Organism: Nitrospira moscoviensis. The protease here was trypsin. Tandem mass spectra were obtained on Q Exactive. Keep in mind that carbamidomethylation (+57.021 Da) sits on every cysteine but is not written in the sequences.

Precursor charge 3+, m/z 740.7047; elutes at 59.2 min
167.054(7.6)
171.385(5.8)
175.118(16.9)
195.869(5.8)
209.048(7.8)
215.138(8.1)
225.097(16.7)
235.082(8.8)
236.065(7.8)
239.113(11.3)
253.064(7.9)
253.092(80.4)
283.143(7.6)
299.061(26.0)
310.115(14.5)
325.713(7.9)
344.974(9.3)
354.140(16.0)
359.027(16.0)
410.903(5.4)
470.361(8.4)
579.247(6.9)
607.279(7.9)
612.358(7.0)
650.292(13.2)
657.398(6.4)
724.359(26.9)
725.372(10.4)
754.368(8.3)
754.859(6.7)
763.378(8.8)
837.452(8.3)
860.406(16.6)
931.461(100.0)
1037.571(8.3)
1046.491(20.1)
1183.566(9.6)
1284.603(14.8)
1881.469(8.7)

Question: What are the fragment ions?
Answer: y1 (175.118); y5 (579.247); y6 (650.292); y7 (763.378); y9 (931.461); y10 (1046.491); y11 (1183.566); y12 (1284.603); b2 (253.092); b3 (310.115); b7 (724.359); b8 (837.452); b10 (1037.571); b2-18 (235.082); b6-18 (607.279); a2 (225.097); int TL (215.138); int TH (239.113); int THD (354.140)

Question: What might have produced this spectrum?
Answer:
  DHGTTLVLVTHDPALAGSMER, probability 0.99

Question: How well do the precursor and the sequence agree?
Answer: The calculated value is m/z 740.7074, and the resulting error is -3.7 ppm.